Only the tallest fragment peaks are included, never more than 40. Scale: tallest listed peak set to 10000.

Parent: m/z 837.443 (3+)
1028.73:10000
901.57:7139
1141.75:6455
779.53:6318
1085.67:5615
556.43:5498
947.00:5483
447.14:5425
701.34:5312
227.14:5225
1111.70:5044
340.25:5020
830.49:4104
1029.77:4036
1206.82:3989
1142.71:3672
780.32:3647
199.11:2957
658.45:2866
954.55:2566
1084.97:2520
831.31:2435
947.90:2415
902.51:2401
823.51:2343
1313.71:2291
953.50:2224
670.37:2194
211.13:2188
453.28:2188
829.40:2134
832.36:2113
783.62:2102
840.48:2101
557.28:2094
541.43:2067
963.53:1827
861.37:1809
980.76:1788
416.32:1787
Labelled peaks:
- 416.32: y(3)
- 541.43: b(6)
- 556.43: y(10)++
- 670.37: b(7)
- 701.34: y(6)
- 779.53: y(14)++
- 783.62: b(8)
- 830.49: y(7)
- 831.31: y(7) iso1
- 840.48: b(9)
- 901.57: y(8)
- 902.51: y(8) iso1
- 953.50: b(10)
- 1111.70: y(10)
- 1313.71: y(12)
Candidates: {"AGADLIEIGIPFSDPIAEGEVIQR": "90%"}
Elemental formula: C112H180N28O37; Explained intensity: 37%; Bonds covered: 11 of 23; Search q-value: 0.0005; Protein match: Tryptophan synthase alpha chain (trpA, B8I0V3); Residues whose order the peaks leave open: A1-I6, P11-F12, S13-D14, P15-I16, G19-V21, I22-R24

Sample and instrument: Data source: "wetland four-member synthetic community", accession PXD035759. Recorded for this sample: organism: Ruminiclostridium cellulolyticum + Desulfovibrio vulgaris + Methanospirillum hungatei + Methanosaeta concilii; strain: H10 + Hildenborough + JF-1 + GP6; material: cells (quad-culture cell pellet); medium: modified VM medium with 10 g/L cellulose. enzyme=trypsin. Precursors were fragmented using HCD; instrument: LTQ Orbitrap Elite. MS2 resolution: low (0.5 m/z tolerance).